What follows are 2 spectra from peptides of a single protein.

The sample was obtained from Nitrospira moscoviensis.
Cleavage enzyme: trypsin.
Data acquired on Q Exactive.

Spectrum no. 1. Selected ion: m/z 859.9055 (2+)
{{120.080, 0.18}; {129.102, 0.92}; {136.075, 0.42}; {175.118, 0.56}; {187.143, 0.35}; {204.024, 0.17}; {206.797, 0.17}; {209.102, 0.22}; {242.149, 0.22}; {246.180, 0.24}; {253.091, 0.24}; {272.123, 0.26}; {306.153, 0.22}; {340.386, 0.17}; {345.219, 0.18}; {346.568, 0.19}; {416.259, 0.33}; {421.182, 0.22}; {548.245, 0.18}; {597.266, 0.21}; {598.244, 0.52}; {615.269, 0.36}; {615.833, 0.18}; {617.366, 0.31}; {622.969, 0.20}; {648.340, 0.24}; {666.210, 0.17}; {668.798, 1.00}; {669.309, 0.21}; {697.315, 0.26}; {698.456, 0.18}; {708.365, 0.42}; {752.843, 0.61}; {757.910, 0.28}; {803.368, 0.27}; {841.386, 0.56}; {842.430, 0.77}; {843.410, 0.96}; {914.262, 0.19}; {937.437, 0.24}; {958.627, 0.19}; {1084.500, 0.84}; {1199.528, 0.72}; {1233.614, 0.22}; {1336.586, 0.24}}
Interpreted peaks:
* 175.12 = y1 +R
* 345.22 = y3 +GL
* 416.26 = y4 +A
* 708.37 = y6 +YE
* 937.44 = y8 +ND
* 1084.50 = y9 +F
* 1199.53 = y10 +D
* 1336.59 = y11 +H
* 668.80 = y11^2
* 752.84 = y13^2 +PA
* 803.37 = y14^2 +T
* 187.14 = a2
* 209.10 = internal AH
* 242.15 = internal AGL
* 253.09 = internal HD
* 306.15 = internal PAH
* 421.18 = internal PAHD
* 120.08 = imm. F
* 136.08 = imm. Y
Call: ITPAHDFNDYEAGLR (almost certain, 99%)

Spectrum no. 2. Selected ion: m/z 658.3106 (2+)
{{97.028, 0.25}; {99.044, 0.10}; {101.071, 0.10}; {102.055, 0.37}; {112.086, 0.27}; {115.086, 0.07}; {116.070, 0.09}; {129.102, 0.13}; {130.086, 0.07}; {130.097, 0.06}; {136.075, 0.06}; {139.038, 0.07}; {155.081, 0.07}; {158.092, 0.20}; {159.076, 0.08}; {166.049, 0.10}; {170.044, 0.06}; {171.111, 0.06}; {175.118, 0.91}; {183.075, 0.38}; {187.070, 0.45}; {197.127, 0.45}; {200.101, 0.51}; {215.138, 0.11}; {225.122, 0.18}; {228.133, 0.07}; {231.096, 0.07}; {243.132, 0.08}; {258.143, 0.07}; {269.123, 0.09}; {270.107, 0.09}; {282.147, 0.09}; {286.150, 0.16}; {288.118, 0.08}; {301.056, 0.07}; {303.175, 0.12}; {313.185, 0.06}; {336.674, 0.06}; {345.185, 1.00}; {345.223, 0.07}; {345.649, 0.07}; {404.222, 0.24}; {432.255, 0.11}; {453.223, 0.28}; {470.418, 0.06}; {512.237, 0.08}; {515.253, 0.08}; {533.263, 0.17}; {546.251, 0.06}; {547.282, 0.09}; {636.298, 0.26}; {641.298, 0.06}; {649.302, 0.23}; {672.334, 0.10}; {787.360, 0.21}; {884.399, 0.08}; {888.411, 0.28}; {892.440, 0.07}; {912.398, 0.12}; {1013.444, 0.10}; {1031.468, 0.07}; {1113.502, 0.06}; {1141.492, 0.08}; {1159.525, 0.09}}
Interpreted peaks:
* 175.12 = y1 +R
* 303.18 = y2 +Q
* 404.22 = y3 +T
* 533.26 = y4 +E
* 345.19 = y5^2 +R
* 453.22 = y7^2 +TD
* 546.25 = y9^2 +GE
* 225.12 = b2 +[Gln->pyro-Glu]-QI
* 282.15 = b3 +G
* 512.24 = b5 +ET
* 912.40 = b8 +DRE
* 1013.44 = b9 +T
* 1141.49 = b10 +Q
* 158.09 = y1-NH3
* 286.15 = y2-NH3
* 515.25 = y4-H2O
* 672.33 = y5-NH3
* 336.67 = y5-NH3^2
* 787.36 = y6-NH3
* 888.41 = y7-NH3
* 197.13 = a2
* 884.40 = a8
* 1113.50 = a10
* 649.30 = precursor-H2O^2
* 159.08 = internal GE-CO
* 171.11 = internal IG
* 187.07 = internal GE
* 231.10 = internal ET
* 270.11 = internal GET-H2O
* 288.12 = internal GET
* 101.07 = imm. Q
* 102.06 = imm. E
* 112.09 = imm. R-NH3
Call: [Gln->pyro-Glu]-QIGETDRETQR (almost certain, 99%)

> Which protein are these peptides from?
Valine--tRNA ligase (valS, A0A0K2GDE5).

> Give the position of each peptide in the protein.
ITPAHDFNDYEAGLR (278-292), QIGETDRETQR (854-864).

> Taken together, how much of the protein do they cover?
Together they cover 26 out of 913 residues (3%).